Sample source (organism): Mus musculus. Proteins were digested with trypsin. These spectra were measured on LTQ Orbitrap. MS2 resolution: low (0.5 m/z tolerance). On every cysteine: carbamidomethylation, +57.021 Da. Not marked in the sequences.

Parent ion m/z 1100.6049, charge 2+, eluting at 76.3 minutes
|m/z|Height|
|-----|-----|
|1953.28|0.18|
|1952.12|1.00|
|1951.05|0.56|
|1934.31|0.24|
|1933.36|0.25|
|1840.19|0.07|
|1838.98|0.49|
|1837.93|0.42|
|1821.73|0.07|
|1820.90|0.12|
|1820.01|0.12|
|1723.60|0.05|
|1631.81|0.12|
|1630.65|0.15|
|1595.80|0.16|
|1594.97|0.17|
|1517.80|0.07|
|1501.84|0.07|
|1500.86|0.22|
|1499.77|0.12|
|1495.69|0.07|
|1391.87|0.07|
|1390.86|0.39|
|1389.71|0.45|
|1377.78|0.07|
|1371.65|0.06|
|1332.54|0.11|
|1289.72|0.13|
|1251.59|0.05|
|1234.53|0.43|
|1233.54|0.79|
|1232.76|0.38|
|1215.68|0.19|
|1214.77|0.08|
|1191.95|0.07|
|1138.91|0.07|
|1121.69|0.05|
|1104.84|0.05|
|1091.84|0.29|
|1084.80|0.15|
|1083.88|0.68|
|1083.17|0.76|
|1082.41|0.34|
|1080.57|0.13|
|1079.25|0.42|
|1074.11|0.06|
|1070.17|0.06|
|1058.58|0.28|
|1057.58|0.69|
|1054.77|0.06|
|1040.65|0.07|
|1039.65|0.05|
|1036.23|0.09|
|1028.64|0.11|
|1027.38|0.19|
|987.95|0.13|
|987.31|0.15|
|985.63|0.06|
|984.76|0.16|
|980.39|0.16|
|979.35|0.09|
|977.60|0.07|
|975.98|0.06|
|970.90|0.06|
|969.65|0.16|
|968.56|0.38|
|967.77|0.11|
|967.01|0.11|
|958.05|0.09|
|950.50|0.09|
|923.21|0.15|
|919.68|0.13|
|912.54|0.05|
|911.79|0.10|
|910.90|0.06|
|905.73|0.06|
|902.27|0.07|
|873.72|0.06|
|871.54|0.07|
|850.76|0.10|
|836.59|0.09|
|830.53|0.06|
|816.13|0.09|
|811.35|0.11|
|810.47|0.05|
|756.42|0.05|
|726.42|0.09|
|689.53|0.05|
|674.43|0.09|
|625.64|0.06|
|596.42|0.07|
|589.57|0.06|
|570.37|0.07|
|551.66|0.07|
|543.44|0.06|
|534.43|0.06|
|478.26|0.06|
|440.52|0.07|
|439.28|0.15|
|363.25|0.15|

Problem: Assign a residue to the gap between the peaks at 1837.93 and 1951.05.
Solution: The observed gap, 113.12, agrees with the residue mass of leucine or isoleucine (L/I), 113.08.

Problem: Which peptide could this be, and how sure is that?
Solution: EILTLLQGVHQGTGFQDIPK(+6) - 99%

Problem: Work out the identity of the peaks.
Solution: 1233.54 [y11], 1951.05 [b18], 1838.98 [b17 isotope], 1389.71 [y13], 1234.53 [y11 isotope], 1837.93 [b17], 1232.76 [b11], 968.56 [y9], 1091.84 [precursor-H2O++], 1500.86 [y14-NH3], 1215.68 [b11-NH3 or y11-H2O], 1594.97 [b15], 969.65 [y9 isotope], 1595.80 [b15 isotope], 439.28 [b4-H2O], 363.25 [y3], 923.21 [y17++], 919.68 [b17++], 1289.72 [b12], 1820.01 [b17-H2O], 1499.77 [y14-H2O], 816.13 [y15++], 1036.23 [y19++], 950.50 [y9-H2O or b9-NH3], 1214.77 [b11-H2O], 1517.80 [y14], 1501.84 [y14-NH3 isotope], 570.37 [b5], 1371.65 [y13-H2O], 478.26 [y4], 810.47 [y7]